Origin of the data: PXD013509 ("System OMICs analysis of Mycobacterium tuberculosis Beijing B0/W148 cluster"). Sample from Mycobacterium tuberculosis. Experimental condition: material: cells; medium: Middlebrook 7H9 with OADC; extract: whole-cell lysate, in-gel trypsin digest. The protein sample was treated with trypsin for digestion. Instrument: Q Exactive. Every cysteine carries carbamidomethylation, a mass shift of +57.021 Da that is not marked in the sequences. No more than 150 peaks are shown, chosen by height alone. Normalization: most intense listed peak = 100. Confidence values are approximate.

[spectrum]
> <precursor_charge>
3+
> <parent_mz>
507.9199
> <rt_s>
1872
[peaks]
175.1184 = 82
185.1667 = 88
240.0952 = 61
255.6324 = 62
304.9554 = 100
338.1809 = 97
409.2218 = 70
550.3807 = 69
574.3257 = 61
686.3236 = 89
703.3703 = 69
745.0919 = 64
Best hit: EQQLHSLNYAYR - 90%
PTMs: none; Molecular formula: C67H100N20O21; Precursor error: +0.4 ppm; From protein: Large ribosomal subunit protein bL20 (rplT, P9WHC5); Location: 37-48; Species: Mycobacterium tuberculosis; Order not shown by the fragments: E1-L7, N8-Y9
Fragment annotation: [(175.1184, "y1"), (240.0952, "b2-H2O"), (338.1809, "y2"), (409.2218, "y3"), (686.3236, "y5")]